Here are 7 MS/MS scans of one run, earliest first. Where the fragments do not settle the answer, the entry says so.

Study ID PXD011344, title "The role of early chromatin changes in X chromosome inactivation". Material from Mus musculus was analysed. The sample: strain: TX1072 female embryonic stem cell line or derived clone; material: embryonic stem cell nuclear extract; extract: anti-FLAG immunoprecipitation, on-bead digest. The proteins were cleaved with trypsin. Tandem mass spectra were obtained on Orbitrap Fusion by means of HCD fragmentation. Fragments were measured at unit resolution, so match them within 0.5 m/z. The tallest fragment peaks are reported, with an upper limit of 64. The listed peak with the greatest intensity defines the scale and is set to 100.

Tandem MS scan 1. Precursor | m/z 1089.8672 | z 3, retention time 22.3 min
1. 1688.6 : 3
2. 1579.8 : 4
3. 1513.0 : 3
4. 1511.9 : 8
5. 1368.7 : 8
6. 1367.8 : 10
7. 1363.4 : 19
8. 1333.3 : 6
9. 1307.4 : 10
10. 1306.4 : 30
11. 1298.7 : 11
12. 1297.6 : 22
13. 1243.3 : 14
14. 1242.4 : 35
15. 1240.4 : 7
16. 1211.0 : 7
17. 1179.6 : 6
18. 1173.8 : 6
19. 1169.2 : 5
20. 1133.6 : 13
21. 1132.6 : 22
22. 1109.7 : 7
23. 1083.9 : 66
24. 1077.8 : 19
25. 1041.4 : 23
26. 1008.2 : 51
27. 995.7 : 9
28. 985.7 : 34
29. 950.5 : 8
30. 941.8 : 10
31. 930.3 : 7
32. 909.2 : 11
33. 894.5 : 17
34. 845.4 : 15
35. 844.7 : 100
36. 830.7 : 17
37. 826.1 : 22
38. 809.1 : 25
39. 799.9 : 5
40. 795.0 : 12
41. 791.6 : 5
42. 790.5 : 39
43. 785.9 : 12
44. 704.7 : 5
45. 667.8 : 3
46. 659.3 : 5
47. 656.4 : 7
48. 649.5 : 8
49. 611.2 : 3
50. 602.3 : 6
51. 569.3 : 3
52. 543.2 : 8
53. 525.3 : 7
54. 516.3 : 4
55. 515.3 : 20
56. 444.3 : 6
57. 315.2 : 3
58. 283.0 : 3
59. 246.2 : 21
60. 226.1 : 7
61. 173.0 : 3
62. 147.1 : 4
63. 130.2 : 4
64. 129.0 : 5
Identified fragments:
  129.0 y1-H2O
  147.1 y1
  173.0 b2
  226.1 b3-H2O
  246.2 y2
  315.2 b4
  444.3 b5
  515.3 y5
  516.3 y5+i
  543.2 b6
  602.3 y6
  649.5 y13(2+)
  656.4 b7
  659.3 y7
  790.5 y16(2+)
  809.1 b15(2+)
  826.1 y17(2+)
  844.7 b16(2+)
  894.5 y18(2+)
  909.2 y26(3+)
  930.3 y19(2+)
  941.8 y27(3+)
  950.5 y10
  985.7 b19(2+)
  1008.2 b30(3+)
  1083.9 p-H2O(3+)
  1109.7 y22(2+)
  1173.8 y23(2+)
  1242.4 y24(2+)
  1297.6 y13
  1298.7 y13+i
  1306.4 y25(2+)
  1333.3 b26(2+)
  1367.8 b27-H2O(2+)
  1579.8 y16
Potential peptides:
- ATAAEVLKHQEETAHAPGQPLHCSTGSPGDVK with an M+1 precursor [65%]
- ATAAEVLKHQ(deam)EETAHAPGQPLHCSTGSPGDVK [20%]
- none of these [15%]
Neutral mass: 3266.580 Da (M+1 peak)

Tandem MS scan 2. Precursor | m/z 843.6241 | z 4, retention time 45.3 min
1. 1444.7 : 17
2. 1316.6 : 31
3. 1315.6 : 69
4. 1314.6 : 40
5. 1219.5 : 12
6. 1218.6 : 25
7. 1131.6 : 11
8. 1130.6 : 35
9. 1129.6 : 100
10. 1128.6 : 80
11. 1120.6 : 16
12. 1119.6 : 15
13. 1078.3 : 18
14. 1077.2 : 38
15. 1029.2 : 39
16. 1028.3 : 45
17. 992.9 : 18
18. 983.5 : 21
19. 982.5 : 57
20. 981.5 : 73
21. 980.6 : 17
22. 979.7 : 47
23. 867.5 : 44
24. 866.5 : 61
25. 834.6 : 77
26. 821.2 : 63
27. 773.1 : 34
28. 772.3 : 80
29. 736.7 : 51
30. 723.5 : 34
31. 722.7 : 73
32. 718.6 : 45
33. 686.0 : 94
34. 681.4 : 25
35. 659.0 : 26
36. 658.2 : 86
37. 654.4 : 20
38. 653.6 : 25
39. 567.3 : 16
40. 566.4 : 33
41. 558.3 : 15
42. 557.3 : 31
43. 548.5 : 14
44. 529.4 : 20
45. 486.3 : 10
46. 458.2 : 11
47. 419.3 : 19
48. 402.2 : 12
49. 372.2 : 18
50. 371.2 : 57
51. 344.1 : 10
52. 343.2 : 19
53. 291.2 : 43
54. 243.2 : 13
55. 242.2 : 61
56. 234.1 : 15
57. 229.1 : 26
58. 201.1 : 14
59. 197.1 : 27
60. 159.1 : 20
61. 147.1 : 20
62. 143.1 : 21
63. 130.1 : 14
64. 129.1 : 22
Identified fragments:
  129.1 y1-H2O
  147.1 y1
  201.1 a2
  229.1 b2
  402.2 y4
  981.5 b9
  982.5 b9+i
  1028.3 b19(2+)
Potential peptides:
- LDDPSCPRPECYRSCGSSTPDEFPTDIPGTK with an M+1 precursor [90%]
Mods: none
Matched intensity: 12%
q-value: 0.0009
Protein's organism: Mus musculus
Neutral mass: 3370.467 Da (M+1 peak)

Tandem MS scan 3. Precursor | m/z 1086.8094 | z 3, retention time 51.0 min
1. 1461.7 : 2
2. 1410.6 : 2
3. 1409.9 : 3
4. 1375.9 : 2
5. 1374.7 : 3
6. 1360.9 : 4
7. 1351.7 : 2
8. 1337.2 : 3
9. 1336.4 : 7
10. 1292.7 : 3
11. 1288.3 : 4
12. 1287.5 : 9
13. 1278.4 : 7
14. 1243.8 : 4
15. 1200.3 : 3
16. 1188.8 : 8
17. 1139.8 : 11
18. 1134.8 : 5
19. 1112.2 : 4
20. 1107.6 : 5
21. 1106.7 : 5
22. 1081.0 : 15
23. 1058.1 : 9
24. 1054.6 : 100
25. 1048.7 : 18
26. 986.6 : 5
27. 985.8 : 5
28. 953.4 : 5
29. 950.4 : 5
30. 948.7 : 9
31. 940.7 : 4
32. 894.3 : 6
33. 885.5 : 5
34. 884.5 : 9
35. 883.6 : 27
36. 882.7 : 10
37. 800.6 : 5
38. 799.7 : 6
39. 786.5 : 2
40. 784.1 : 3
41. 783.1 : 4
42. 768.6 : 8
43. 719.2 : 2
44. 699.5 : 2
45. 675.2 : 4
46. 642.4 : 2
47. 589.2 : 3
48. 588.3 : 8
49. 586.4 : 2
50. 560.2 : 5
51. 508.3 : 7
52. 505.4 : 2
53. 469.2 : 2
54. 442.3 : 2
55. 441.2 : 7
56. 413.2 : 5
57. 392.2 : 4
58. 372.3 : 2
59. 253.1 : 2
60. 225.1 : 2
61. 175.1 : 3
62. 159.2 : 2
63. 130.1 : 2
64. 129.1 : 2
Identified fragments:
  392.2 y4
  413.2 a4
  441.2 b4
  505.4 y5
  560.2 a5
  588.3 b5
  589.2 b5+i
  642.4 y6
  675.2 b6
  699.5 y7
  768.6 y8-H2O
  786.5 y8
  883.6 y9
  884.5 y9+i
  894.3 b17-H3PO4(2+)
  948.7 y18-H3PO4(2+)
  950.4 b9
  1054.6 p-H3PO4(3+)
  1058.1 b20-H3PO4(2+)
  1081.0 p-H2O(3+)
  1134.8 y22-H3PO4(2+)
  1139.8 b21-H3PO4(2+)
  1188.8 b21(2+)
  1200.3 y23-H3PO4(2+)
  1243.8 y24-H3PO4(2+)
  1287.5 y12 or y25-H3PO4(2+)
  1292.7 y24(2+)
  1336.4 y25(2+)
  1360.9 y26-H3PO4(2+)
  1374.7 y13
  1375.9 y13+i
  1409.9 y26(2+)
  1461.7 y14
Potential peptides:
- TSDHFSSMGSIDS(ph)LDHSSQLYPSGHLSSAK [55%]
- TSDHFSSMGS(ph)IDSLDHSSQLYPSGHLSSAK [30%]
- TSDHFSS(ph)MGSIDSLDHSSQLYPSGHLSSAK [5%]
Positional isomers that this scan does not fully resolve.
Protein's organism: Mus musculus
Neutral mass: 3257.406 Da

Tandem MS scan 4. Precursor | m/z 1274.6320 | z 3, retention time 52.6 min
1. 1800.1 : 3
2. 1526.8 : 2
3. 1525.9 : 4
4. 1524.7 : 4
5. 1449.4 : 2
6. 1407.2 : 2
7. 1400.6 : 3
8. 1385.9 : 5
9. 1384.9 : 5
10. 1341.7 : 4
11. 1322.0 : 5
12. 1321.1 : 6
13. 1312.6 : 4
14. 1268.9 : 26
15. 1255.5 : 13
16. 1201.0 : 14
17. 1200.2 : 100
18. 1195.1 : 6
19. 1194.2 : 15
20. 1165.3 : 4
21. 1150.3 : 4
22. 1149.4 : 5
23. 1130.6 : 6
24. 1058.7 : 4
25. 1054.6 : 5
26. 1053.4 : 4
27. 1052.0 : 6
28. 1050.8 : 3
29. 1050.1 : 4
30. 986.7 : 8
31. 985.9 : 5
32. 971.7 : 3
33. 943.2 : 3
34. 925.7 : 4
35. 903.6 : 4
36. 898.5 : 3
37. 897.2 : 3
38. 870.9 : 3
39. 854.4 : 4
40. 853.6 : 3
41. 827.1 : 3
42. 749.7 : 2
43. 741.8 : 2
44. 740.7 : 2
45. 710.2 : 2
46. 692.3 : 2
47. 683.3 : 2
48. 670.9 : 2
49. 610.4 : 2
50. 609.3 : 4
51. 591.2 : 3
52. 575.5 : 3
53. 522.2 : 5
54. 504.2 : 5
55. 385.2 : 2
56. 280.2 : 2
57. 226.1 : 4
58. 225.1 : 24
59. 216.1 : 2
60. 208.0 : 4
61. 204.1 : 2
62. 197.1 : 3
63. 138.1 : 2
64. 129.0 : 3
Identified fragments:
  197.1 a2
  225.1 b2
  504.2 b5-H2O
  522.2 b5
  609.3 b6
  692.3 b7-H2O
  710.2 b7
  827.1 y15(2+)
  854.4 y8
  985.9 y19(2+)
  1050.1 y20(2+)
  1053.4 b10
  1130.6 y10
  1255.5 y24(2+)
  1312.6 b12
  1384.9 y26(2+)
  1524.7 y14
  1525.9 y14+i
Potential peptides:
- SHPSLSTTNQQMSPIIQSGSSKPSPIYISSYSSPAR with an M+1 precursor [75%]
- SHPSLSTTNQQMSPIIQ(deam)SGSSKPSPIYISSYSSPAR [5%]
- none of these [20%]
Neutral mass: 3820.874 Da (M+1 peak)

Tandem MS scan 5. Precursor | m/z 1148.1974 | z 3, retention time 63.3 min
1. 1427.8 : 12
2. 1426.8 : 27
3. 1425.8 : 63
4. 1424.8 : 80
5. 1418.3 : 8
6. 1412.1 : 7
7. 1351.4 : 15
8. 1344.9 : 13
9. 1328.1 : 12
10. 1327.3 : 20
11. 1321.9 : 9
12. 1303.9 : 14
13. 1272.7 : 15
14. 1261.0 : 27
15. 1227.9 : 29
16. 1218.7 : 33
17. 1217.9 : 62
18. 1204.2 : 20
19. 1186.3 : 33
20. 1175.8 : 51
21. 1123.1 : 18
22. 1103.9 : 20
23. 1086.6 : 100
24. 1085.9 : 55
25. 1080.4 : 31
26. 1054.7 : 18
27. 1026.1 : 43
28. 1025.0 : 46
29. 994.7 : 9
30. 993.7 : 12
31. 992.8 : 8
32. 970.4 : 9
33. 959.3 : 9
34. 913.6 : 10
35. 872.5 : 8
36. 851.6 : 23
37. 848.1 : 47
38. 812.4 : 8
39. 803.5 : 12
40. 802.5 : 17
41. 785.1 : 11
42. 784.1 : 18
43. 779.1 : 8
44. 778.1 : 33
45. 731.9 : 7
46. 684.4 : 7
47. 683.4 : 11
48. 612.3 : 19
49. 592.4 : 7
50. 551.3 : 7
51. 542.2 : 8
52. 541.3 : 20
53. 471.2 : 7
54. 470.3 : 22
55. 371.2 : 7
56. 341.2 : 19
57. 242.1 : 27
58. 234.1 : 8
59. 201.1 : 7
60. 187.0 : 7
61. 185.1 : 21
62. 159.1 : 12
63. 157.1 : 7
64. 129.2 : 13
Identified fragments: no ion series assigned
Potential peptides: no peptide assigned
Neutral mass: 3441.570 Da

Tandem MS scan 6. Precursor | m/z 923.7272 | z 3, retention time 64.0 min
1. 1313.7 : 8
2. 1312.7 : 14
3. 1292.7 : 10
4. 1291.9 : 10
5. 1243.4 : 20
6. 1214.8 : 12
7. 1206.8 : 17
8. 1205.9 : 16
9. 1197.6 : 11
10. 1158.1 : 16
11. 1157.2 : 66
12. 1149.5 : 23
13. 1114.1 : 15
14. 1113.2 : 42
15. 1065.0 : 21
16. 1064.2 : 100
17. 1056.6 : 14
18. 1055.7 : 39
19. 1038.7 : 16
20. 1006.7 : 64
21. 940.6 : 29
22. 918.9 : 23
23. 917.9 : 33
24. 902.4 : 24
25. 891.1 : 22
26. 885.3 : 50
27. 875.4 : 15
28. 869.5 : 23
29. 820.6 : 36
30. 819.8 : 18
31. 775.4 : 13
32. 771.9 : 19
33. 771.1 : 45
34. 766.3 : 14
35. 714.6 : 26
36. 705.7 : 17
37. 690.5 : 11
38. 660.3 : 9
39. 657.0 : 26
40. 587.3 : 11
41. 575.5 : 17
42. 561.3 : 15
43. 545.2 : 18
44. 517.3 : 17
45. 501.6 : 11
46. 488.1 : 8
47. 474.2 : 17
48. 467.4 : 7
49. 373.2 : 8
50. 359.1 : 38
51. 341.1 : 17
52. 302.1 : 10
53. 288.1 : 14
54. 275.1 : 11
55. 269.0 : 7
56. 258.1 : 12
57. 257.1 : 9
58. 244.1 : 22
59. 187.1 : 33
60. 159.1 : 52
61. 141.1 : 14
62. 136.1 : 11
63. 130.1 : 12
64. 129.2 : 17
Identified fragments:
  129.2 y1-H2O
  136.1 imm. Y
  159.1 imm. W
  187.1 b2
  244.1 b3
  257.1 y2-H2O
  258.1 y2-NH3
  275.1 y2
  341.1 b4-H2O
  359.1 b4
  467.4 y8(2+)
  474.2 y4
  545.2 b5
  561.3 y5
  575.5 y10-H3PO4(2+)
  657.0 y11-H3PO4(2+)
  660.3 b6
  690.5 y6
  705.7 y11(2+)
  714.6 y12-H3PO4(2+)
  771.1 y13-H3PO4(2+)
  775.4 b7
  819.8 y13(2+)
  869.5 y14(2+)
  885.3 b8-H2O or y15-H3PO4(2+)
  891.1 p-H3PO4(3+)
  917.9 p-H2O(3+)
  1006.7 y17-H3PO4(2+)
  1055.7 y17(2+)
  1064.2 y18-H3PO4(2+)
  1113.2 y18(2+)
  1149.5 y10-H3PO4
  1157.2 y19-H3PO4(2+)
  1205.9 y19(2+)
  1214.8 y20-H3PO4(2+)
Potential peptides:
- ADGDWDDQEVLDYFS(ph)DKESAKQK [95%]
Mods: phosphorylation on S15
Matched intensity: 68%
Protein's organism: Mus musculus
Neutral mass: 2768.160 Da

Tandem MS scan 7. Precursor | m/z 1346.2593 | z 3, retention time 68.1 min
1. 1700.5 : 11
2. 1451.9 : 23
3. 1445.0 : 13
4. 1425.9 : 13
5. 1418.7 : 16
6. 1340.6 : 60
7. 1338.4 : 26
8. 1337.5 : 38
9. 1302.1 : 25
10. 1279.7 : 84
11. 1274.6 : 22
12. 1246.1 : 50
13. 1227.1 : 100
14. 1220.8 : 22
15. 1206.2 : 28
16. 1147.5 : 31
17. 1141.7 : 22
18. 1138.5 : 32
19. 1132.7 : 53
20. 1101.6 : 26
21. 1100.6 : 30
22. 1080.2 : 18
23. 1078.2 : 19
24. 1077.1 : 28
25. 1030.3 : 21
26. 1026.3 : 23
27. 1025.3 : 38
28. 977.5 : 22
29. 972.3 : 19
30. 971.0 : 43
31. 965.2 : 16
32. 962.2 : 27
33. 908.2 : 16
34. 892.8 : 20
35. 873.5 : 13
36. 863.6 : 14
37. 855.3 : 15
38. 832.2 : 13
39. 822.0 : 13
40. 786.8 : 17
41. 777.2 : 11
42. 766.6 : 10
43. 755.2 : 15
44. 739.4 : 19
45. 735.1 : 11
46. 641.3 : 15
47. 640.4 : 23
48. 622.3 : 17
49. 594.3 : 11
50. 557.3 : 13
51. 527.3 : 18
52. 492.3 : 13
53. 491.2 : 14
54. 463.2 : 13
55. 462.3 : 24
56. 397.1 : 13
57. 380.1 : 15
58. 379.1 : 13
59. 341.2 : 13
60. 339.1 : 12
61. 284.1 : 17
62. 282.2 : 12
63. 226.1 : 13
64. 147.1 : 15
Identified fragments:
  147.1 y1
  284.1 b3-H2O
  341.2 b4-H2O
  462.3 y4
  527.3 b6
  622.3 b7-H2O
  640.4 b7
  739.4 y13(2+)
  962.2 y17(2+)
  977.5 y9
  1077.1 y19(2+)
  1132.7 y20-H2O(2+)
  1141.7 y20(2+)
  1206.2 y21(2+)
  1227.1 y32(3+)
  1246.1 y33(3+)
  1279.7 y22(2+)
  1340.6 p-H2O(3+)
Potential peptides:
- LSTGPALDSEYSEEFQ(deam)EDDTQSEKEQDAVETDAMIK [40%]
- LSTGPALDSEYSEEFQEDDTQSEKEQDAVETDAMIK with an M+1 precursor [35%]
- LSTGPALDSEYSEEFQEDDTQ(deam)SEKEQDAVETDAMIK [10%]
- none of these [15%]
Protein's organism: Mus musculus
Neutral mass: 4035.756 Da